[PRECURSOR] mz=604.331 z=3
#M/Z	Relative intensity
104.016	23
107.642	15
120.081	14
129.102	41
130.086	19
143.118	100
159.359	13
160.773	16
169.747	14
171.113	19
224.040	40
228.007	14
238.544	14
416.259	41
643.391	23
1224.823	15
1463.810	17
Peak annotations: [(416.259, "y4"), (643.391, "y7"), (171.113, "b2"), (143.118, "a2")]
ID: AVQDADRLDAIGAVGIAR
Probability correct: 60%
Neutral mass: 1809.971 Da

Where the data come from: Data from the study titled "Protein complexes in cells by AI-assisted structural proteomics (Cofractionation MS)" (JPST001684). In terms of species, the sample is from Bacillus subtilis subsp. subtilis str. 168. Sample details: strain: 168. Digestion of the proteins employed trypsin. For these measurements the instrument was Q Exactive.